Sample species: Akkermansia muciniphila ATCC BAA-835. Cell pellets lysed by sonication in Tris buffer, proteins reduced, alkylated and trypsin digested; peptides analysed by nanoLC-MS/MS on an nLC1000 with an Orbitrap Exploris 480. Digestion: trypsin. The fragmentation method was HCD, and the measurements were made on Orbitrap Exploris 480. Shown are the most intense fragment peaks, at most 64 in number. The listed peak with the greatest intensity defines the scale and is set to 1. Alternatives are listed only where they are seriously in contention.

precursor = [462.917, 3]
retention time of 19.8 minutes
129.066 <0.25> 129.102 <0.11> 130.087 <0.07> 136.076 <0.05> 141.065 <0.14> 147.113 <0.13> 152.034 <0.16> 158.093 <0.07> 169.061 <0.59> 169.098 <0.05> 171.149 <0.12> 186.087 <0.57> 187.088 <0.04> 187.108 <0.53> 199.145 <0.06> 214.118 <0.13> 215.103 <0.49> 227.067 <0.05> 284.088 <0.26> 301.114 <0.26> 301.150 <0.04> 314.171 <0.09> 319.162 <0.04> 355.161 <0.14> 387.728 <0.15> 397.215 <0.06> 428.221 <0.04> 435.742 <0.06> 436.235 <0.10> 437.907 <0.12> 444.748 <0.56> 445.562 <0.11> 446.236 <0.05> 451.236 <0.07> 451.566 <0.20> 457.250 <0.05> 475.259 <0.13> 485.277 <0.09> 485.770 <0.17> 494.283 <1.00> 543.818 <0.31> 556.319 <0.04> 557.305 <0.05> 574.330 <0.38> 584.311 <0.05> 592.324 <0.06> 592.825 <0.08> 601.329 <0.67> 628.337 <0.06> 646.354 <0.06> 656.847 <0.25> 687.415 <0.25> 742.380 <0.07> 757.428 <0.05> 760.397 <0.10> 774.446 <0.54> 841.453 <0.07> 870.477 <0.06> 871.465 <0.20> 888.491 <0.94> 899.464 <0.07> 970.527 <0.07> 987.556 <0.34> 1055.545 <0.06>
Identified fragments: 494.283 y9++; 888.491 y8; 601.329 y11++; 169.061 b2-NH3; 186.087 b2; 444.748 y8++; 774.446 y7; 187.108 int DV-CO; 215.103 int DV; 574.330 y5; 987.556 y9; 543.818 y10++; 284.088 b3-NH3; 301.114 b3; 687.415 y6; 656.847 y12-NH3++; 871.465 y8-NH3; 485.770 y9-NH3++; 387.728 y7++; 147.113 y1; 475.259 y4; 214.118 int VN; 171.149 int VV-CO; 129.102 y1-H2O; 436.235 y8-NH3++; 314.171 int DVV; 485.277 y9-H2O++; 592.825 y11-H2O++ iso1; 130.087 y1-NH3; 158.093 a2; 970.527 y9-NH3; 199.145 int VV; 435.742 y8-H2O++; 870.477 y8-H2O; 592.324 y11-H2O++; 557.305 y5-NH3; 457.250 y4-H2O; 301.150 y3-H2O; 556.319 y5-H2O; 187.088 b2 iso1; 319.162 y3
Ranking:
1) GQDVVNSIVRGDK (prob. 99%)
Mods: none
Chemical formula: C57H99N19O21
Neutral mass: 1385.729 Da
Order not shown by the fragments: G1-Q2, G11-D12